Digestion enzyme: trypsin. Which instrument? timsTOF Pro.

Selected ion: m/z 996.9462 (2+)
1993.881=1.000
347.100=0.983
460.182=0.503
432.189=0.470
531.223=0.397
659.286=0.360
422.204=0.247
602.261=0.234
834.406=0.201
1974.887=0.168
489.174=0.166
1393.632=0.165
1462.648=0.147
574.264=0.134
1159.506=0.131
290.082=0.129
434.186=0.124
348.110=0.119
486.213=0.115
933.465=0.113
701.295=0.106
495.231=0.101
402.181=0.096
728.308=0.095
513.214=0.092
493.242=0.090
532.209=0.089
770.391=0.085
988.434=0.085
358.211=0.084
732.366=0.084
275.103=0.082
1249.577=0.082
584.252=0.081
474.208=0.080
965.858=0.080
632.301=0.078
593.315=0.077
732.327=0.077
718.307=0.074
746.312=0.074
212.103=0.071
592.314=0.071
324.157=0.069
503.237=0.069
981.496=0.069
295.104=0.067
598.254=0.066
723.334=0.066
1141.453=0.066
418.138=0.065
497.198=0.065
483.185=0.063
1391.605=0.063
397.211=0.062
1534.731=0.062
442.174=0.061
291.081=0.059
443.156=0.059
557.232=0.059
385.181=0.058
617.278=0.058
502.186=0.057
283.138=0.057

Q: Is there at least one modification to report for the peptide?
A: Yes. Modification list: carbamidomethylation on C1 and oxidation on M18.

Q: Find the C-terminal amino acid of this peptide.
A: Lysine [K].

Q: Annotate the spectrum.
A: 422.20 y4, 493.24 y5, 592.31 y6, 834.41 y9, 1391.61 y14, 1462.65 y15, 290.08 b2, 347.10 b3, 460.18 b4, 531.22 b5, 602.26 b6, 659.29 b7, 746.31 b8, 723.33 y15-NH3++, 442.17 b4-H2O, 513.21 b5-H2O, 584.25 b6-H2O, 728.31 b8-H2O, 1141.45 b11-H2O, 432.19 a4, 574.26 a6, 988.43 parent-NH3++

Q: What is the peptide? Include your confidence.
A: C(cam)EGIAAGSSYYGGQVAGM(ox)AK, 99%

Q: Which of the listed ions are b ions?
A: b2, b3, b4, b5, b6, b7 and b8.

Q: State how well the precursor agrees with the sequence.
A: The m/z should be 996.9431 in theory, so the error is +3.1 ppm.